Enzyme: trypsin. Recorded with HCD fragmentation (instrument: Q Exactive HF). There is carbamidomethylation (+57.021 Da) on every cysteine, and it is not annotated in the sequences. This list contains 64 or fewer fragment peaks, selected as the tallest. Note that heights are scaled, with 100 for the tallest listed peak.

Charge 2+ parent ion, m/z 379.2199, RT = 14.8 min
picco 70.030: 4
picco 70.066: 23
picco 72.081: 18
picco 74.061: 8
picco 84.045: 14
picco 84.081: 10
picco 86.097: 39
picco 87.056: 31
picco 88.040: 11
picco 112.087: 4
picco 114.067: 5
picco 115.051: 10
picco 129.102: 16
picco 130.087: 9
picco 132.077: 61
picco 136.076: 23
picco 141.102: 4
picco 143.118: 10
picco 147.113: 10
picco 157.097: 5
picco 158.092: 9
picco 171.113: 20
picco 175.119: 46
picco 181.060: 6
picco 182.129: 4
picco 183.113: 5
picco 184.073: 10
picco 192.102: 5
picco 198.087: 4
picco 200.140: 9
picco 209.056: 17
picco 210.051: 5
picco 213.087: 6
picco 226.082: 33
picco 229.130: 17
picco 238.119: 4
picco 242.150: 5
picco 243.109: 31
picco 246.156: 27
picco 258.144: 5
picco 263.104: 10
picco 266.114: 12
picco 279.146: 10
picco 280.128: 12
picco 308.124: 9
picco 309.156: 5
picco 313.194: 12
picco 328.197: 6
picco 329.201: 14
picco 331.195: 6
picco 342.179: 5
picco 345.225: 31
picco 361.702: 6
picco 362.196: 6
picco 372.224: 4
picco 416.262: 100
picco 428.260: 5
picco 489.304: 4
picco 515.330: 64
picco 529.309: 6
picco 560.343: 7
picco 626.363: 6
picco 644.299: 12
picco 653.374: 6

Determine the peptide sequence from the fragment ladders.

The uncharged mass of the precursor at m/z 379.2199 (2+) is 756.425 Da.

With water plus a proton (19.018) as the starting point, the y ladder from the C-terminus reads:
y1 175.119: +156.101 = R
y2 246.156: +71.037 = A
y3 345.225: +99.069 = V
y4 416.262: +71.037 = A
y5 515.330: +99.068 = V
Mass difference, last y ion to MH+: 242.10 = a gap that may be N + Q (this step gives no order)

b series | from N-terminus | start H+ (1.007):
b2 243.109: +242.102 = a gap that may be N + Q (this step gives no order)
b3 342.179: +99.070 = V

Together the steps give [242.102 Da]VAVAR, with each open stretch written as its mass.

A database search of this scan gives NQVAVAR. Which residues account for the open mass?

242.102: NQ, 242.102 by calculation
Calculated mass 756.424 Da; observed 756.425 Da.

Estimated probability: 99%
Labelled peaks: 72.08 (immonium V) | 84.05 (immonium Q-NH3) | 87.06 (a1) | 112.09 (immonium R-NH3) | 143.12 (internal VA-CO) | 158.09 (y1-NH3) | 171.11 (internal VA) | 175.12 (y1) | 226.08 (b2-NH3) | 229.13 (y2-NH3) | 242.15 (internal AVA) | 243.11 (b2) | 246.16 (y2) | 328.20 (y3-NH3) | 342.18 (b3) | 345.23 (y3) | 416.26 (y4) | 515.33 (y5) | 626.36 (y6-NH3)